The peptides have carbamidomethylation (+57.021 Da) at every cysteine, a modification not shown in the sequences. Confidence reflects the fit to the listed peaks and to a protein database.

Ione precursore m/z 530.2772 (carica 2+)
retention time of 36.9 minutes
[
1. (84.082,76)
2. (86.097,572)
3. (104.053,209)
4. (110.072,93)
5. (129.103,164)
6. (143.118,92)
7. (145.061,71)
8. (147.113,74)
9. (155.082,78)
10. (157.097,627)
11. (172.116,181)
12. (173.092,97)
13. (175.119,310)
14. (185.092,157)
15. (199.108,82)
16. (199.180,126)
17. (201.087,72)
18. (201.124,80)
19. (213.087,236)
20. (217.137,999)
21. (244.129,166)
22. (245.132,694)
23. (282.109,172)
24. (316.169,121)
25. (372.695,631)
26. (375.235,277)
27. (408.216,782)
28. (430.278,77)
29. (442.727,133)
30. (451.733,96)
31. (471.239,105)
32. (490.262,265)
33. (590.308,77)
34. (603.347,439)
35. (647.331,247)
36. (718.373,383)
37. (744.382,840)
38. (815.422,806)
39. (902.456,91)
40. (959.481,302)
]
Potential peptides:
1. MLAPGCAIAR	good, 95%
PTMs: only the fixed ones | Chemical formula: C44H78N14O12S2 | Calculated monoisotopic mass: 1058.5365 Da | Precursor error: +3.2 ppm | Backbone bonds with an ion: 6 of 9 | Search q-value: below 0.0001 | Taxon: Myxococcus xanthus | Residues whose order the peaks leave open: M1-L2, A7-A9
Identified fragments:
y1	175.119
y4	430.278
y5	590.308
y6	647.331
y7	744.382
y7++	372.695
y8	815.422
y8++	408.216
b2	245.132
b3	316.169
a2	217.137
int. PG	155.082
imm L/I	86.097
imm M	104.053

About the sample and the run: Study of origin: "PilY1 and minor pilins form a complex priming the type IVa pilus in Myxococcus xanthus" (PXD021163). The sample originates from Myxococcus xanthus DK 1622. Experimental condition: strain: DK1622 derivative. The sample was digested using trypsin. For these measurements the instrument was Q Exactive.